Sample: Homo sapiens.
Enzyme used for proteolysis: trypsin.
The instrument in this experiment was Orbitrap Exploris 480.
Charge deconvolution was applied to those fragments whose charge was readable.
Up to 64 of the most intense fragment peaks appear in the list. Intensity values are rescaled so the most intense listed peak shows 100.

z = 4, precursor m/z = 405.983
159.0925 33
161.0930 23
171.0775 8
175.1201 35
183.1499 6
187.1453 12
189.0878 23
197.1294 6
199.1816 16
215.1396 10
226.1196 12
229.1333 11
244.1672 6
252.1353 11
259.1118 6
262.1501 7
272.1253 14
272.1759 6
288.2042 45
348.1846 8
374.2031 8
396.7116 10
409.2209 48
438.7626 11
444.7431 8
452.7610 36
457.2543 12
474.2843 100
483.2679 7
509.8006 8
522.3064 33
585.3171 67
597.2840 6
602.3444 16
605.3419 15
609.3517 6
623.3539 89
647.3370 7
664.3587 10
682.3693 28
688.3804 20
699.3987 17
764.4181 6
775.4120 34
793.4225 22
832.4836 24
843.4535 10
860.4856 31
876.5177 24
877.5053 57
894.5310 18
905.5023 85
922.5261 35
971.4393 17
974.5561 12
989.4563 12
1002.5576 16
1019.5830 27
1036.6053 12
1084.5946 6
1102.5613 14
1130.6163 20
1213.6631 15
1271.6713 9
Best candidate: (cam)-QKQNRPIPQWIR [25%]; QK(cam)QNRPIPQWIR [10%]; another sequence or form [65%]
Too few site-determining ions to place the modification firmly.
Neutral mass: 1619.903 Da
Assigned peaks (best match):
159.0925,W immonium
175.1201,y(1)
226.1196,internal PQ
229.1333,y(3)-NH3++
288.2042,y(2)
348.1846,b(5)-NH3++
396.7116,b(6)-NH3++
452.7610,b(7)-H2O++
457.2543,y(3)-NH3
474.2843,y(3)
585.3171,y(4)-NH3
602.3444,y(4)
682.3693,y(5)-NH3
699.3987,y(5)
894.5310,a(7)
905.5023,b(7)-NH3
922.5261,b(7)
1002.5576,b(8)-NH3
1019.5830,b(8)
1130.6163,b(9)-NH3